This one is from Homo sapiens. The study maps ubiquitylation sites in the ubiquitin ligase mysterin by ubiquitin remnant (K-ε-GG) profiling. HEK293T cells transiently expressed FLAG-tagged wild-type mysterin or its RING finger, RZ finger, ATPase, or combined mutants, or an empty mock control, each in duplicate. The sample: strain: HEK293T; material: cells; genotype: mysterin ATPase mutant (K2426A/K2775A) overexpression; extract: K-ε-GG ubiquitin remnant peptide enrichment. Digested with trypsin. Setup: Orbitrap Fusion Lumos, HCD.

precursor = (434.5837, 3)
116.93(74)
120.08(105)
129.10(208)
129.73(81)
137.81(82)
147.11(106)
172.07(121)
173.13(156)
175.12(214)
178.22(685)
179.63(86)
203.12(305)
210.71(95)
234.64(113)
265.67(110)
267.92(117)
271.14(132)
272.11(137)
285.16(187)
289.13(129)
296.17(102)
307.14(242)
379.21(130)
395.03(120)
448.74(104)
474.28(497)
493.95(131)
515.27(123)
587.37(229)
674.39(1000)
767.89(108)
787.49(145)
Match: MVGNLLSLGK(gg)R
Chance of being right: 0.99
PTMs: a diglycine remnant of ubiquitin on K10
Molecular formula: C55H100N18O16S
Calculated mass: 1300.7285 Da
Share of listed intensity explained: 48%
Bond coverage: 5 of 10
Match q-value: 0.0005
Marked peaks:
172.07 internal GN
175.12 y1
203.12 a2
271.14 internal VGN
285.16 internal GNL
474.28 y3
515.27 b5
587.37 y4
674.39 y5
787.49 y6